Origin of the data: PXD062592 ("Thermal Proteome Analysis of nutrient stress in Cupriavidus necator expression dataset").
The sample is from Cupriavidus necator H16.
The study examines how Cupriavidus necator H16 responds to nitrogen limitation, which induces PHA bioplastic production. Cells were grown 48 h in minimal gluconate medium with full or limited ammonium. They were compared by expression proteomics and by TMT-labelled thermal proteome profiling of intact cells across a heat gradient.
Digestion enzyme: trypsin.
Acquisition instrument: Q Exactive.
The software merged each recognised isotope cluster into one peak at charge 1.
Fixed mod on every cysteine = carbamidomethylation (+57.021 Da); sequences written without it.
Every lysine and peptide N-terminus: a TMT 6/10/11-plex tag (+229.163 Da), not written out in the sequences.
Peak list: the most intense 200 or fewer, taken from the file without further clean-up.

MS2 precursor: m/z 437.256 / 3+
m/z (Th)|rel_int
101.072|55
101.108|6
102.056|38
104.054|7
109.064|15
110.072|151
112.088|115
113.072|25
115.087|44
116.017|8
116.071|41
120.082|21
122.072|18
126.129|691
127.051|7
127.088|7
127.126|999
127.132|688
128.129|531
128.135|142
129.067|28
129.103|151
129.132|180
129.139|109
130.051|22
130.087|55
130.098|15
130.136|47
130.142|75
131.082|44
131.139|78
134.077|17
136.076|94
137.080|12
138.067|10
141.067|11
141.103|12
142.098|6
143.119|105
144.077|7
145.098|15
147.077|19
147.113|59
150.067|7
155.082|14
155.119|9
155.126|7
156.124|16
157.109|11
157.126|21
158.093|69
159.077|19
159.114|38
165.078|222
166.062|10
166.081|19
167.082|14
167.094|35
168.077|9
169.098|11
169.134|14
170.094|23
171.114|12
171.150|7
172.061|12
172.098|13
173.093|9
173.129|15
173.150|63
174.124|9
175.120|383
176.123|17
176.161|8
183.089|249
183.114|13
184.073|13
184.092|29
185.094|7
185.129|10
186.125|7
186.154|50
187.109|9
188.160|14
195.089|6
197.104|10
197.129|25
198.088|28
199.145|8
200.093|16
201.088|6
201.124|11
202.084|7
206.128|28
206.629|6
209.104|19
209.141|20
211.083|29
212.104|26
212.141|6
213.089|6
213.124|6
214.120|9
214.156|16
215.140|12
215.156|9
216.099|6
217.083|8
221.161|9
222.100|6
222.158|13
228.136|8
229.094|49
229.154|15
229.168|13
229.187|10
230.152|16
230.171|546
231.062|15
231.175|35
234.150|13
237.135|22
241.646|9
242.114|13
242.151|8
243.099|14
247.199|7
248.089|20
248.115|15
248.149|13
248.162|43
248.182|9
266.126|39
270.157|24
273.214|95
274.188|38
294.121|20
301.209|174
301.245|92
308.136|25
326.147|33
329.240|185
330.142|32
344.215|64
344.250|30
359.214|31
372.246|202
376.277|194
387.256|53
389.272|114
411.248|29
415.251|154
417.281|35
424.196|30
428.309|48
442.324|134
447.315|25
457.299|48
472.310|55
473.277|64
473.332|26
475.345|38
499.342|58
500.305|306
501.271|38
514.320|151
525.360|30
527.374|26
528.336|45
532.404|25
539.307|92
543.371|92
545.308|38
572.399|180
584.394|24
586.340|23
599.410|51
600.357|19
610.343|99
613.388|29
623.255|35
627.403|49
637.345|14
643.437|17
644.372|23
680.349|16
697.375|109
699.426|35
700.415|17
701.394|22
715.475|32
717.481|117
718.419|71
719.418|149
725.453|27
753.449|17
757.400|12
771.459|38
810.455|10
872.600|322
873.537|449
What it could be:
1) AAQISAGAHVR (confidence 99%)
Molecular formula: C53[13C]4H97N18[15N]O16
Theoretical neutral mass: 1308.7465 Da
Bond coverage: 10 of 10
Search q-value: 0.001
Taxon: Cupriavidus necator
Neutral mass: 1308.746 Da
Order not fixed by the main ion series: none
Ions assigned:
175.120: y1
274.188: y2
411.248: y3
206.128: y3(2+)
241.646: y4(2+)
539.307: y5
270.157: y5(2+)
610.343: y6
697.375: y7
810.455: y8
301.209: b1
372.246: b2
500.305: b3
613.388: b4
700.415: b5
771.459: b6
157.109: y1-H2O
158.093: y1-NH3
680.349: y7-NH3
753.449: b6-H2O
273.214: a1
344.250: a2
472.310: a3
198.088: int(SAG-H2O)
216.099: int(SAG)
266.126: int(GAH)
101.072: Imm-Q
110.072: Imm-H
112.088: Imm-R-NH3
230.171: whole tag
126.129: reporter ion
127.126: reporter ion
127.132: reporter ion
128.129: reporter ion
128.135: reporter ion
129.132: reporter ion
129.139: reporter ion
130.136: reporter ion
130.142: reporter ion
131.139: reporter ion
176.123: y1 iso1
206.629: y3(2+) iso1
231.175: whole tag iso1